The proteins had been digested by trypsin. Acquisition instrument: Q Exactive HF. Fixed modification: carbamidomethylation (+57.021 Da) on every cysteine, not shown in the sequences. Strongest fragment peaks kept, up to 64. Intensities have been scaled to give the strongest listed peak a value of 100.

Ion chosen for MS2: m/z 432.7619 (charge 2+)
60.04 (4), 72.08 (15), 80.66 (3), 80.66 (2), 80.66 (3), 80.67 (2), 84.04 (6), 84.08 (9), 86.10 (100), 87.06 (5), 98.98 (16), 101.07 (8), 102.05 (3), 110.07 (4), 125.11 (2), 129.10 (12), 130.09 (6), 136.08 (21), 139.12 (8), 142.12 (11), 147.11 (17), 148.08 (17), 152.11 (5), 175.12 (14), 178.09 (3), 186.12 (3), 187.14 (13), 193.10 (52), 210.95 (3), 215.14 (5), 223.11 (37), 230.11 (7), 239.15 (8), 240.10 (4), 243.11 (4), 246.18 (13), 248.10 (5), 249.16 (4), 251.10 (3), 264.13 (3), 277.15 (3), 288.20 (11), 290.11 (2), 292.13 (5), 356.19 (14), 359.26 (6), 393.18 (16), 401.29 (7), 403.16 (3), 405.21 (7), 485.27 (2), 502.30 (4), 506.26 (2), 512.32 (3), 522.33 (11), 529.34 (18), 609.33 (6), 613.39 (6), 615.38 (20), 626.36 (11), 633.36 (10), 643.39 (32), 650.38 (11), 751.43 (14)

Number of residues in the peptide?
It contains 7 residues.

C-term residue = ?
The residue is lysine (K).

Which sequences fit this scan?
LTQYIVK
Confidence: confident, 99%

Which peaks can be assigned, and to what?
immonium L/I 86.10 | immonium Y 136.08 | y1 147.11 | internal TQY 393.18 | immonium V 72.08 | y6 751.43 | a2 187.14 | y2 246.18 | y1-18 129.10 | y5 650.38 | y4 522.33 | y5-17 633.36 | immonium K-17 84.08 | immonium Q 101.07 | internal QYI 405.21 | y3 359.26 | immonium Q-17 84.04 | y1-17 130.09 | b2 215.14 | b4 506.26

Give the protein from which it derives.
Eukaryotic translation initiation factor 5 (G4LVM9), residues 137 to 143.

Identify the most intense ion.
Assignment for m/z 86.10: immonium L/I, i.e. the immonium ion of leucine or isoleucine.

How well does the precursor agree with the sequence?
We calculate m/z 432.7631, so the error is -2.8 ppm.

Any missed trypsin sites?
No missed sites.